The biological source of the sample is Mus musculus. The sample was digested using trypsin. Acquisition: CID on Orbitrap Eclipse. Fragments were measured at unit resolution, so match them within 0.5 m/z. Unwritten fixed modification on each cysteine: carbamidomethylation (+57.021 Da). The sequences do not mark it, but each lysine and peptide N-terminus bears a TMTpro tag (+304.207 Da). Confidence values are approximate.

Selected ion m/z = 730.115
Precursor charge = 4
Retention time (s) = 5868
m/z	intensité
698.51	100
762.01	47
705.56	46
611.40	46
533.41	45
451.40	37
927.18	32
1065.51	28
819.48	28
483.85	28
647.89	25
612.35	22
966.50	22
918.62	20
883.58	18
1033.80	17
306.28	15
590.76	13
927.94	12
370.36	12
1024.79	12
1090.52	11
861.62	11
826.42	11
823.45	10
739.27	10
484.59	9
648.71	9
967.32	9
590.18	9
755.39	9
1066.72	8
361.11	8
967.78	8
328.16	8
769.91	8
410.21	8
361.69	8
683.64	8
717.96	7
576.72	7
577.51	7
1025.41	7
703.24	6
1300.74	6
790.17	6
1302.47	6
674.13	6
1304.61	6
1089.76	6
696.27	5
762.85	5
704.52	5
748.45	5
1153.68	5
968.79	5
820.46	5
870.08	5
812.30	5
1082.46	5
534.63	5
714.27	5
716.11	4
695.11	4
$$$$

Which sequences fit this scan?
  VQTDAFVSNELDDPDDLQCK 99%

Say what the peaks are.
451.40 y1 | 611.40 y2 | 306.28 y2^2 | 370.36 y3^2 | 1082.46 y6 | 647.89 y8^2 | 705.56 y9^2 | 762.01 y10^2 | 826.42 y11^2 | 883.58 y12^2 | 927.18 y13^2 | 748.45 b4 | 819.48 b5 | 966.50 b6 | 533.41 b7^2 | 698.51 b10^2 | 755.39 b11^2 | 870.08 b13^2 | 918.62 b14^2 | 1033.80 b16^2 | 1090.52 b17^2 | 1024.79 b16-18^2 | 1065.51 b7 or y6-17 | 612.35 y2 M+1 | 820.46 b5 M+1 | 967.32 b6 M+1

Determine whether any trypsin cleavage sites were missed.
No.

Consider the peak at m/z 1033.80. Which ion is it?
It is b16^2 at m/z 1033.80: the first 16 residues (VQTDAFVSNELDDPDD), charge 2+.

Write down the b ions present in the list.
b4, b5, b6, b7, b10, b11, b13, b14, b16 and b17.